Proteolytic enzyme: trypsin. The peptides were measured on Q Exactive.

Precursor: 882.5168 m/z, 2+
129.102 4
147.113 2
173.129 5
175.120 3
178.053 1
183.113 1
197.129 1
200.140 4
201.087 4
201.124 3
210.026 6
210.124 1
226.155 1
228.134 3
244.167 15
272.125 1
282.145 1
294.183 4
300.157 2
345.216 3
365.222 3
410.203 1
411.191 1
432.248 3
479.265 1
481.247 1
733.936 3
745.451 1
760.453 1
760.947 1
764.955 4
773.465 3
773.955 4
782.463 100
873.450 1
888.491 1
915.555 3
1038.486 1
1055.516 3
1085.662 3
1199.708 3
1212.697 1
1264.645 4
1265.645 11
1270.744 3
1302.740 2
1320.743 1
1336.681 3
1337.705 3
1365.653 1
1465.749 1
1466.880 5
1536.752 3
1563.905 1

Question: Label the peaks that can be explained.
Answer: y1-H2O = 129.102 | y1 = 147.113 | a2 = 173.129 | b2-H2O = 183.113 | int PV = 197.129 | b2 = 201.124 | y2-H2O = 226.155 | int GLG = 228.134 | y2 = 244.167 | int PPV = 294.183 | y3 = 345.216 | int PPVA = 365.222 | y4 = 432.248 | int PPVAN = 479.265 | y15++ = 733.936 | y7 = 745.451 | y16-H2O++ = 773.465 | y16-NH3++ = 773.955 | y16++ = 782.463 | b10-H2O = 888.491 | y9 = 915.555 | y11 = 1085.662 | y12 = 1199.708 | y13 = 1270.744 | y15 = 1466.880 | y16 = 1563.905

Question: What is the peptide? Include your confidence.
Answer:
- SIPPVANGLGISILSTPK, 99%

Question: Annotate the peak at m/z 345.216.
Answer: mz=345.216; ion=y3; description=the last 3 residues (TPK), charge 1+

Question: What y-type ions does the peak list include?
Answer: y1, y2, y3, y4, y7, y9, y11, y12, y13, y15 and y16.